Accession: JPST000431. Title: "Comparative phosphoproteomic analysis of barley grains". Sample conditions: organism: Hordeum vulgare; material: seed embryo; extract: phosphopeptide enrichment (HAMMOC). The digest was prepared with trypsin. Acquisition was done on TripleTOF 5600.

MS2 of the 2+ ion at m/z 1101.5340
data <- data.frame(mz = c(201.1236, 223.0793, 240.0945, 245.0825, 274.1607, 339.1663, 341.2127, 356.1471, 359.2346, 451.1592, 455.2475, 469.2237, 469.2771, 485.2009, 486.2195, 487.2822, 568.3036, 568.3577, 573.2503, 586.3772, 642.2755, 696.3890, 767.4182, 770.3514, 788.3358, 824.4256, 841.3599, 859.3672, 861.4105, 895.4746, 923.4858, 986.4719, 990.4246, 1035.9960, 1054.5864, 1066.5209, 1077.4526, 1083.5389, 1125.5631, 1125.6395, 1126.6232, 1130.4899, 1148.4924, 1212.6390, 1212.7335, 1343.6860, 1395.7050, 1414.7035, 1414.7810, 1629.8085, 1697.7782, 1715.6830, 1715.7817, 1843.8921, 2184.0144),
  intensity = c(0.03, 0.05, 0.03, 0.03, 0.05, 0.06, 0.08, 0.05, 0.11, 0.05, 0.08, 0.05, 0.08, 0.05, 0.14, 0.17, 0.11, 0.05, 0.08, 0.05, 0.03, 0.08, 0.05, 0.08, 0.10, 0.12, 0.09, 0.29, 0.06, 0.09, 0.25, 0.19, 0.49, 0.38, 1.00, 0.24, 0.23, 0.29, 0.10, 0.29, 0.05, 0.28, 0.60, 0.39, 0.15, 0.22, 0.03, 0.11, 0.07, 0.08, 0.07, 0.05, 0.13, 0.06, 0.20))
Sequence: DLEQSSQAMSAPEELVQQVL
Probability: 90%
Could also be: none close
Mods: none; Molecular formula: C92H152N24O36S; Theoretical neutral mass: 2201.0522 Da; Precursor error: +0.6 ppm; Share of listed intensity explained: 57%
Annotated peaks: 1054.5864 y9 | 1148.4924 b11 | 990.4246 b9 | 1212.6390 y11 | 859.3672 b8 | 1130.4899 b11-H2O | 1077.4526 b10 | 1343.6860 y12 | 487.2822 y4 | 486.2195 b4 | 1715.7817 b16 | 1414.7035 y13 | 359.2346 y3 | 788.3358 b7 | 841.3599 b8-H2O | 469.2771 y4-H2O | 573.2503 b5 | 1629.8085 y15 | 1697.7782 b16-H2O | 356.1471 PEE internal | 201.1236 a2 | 642.2755 b6-H2O